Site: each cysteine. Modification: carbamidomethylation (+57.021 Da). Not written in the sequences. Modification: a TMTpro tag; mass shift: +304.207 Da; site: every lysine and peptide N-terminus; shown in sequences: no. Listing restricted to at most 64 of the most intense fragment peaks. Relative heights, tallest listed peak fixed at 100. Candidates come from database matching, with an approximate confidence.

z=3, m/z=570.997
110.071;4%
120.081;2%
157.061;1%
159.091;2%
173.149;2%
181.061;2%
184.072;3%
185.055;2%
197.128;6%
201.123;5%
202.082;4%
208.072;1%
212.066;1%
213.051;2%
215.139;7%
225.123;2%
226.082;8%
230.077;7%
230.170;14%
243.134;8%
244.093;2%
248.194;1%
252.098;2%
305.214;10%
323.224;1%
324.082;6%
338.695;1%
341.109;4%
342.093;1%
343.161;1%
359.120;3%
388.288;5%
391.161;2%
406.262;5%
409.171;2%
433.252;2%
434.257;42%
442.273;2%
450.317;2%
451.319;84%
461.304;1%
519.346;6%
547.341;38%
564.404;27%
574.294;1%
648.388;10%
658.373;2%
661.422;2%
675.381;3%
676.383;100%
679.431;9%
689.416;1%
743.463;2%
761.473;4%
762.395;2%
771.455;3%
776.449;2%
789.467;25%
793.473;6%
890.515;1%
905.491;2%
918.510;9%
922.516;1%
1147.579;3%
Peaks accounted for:
- y1 +K, 451.319
- y2 +L, 564.404
- y3 +D, 679.431
- y4 +N, 793.473
- y5 +E, 922.516
- b1 +E, 434.257
- b2 +I, 547.341
- b3 +E, 676.383
- b4 +L, 789.467
- b5 +E, 918.510
- b7 +ND, 1147.579
- y3-H2O, 661.422
- y4-NH3, 776.449
- y5-NH3, 905.491
- b3-H2O, 658.373
- b4-H2O, 771.455
- a1, 406.262
- a2, 519.346
- a3, 648.388
- a4, 761.473
- a5, 890.515
- internal ND-CO, 202.082
- internal IE-CO, 215.139
- internal IE-H2O, 225.123
- internal EN-H2O, 226.082
- internal ND, 230.077
- internal IE, 243.134
- internal EN, 244.093
- internal END-H2O, 341.109
- internal NDL, 343.161
- internal END, 359.120
- tag ion, 305.214
Hits:
- EIELENDLK - 99%
Elemental formula: C63[13C]14H129N13[15N]4O25 | Intensity explained: 83% | Protein: Tubulin-specific chaperone E (TBCE, Q15813) | Protein's organism: Homo sapiens

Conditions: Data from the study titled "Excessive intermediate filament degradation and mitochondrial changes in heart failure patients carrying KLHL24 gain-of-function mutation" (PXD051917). The specimen is from Homo sapiens. Proteolysis: trypsin. Acquired on Orbitrap Exploris 480 with HCD.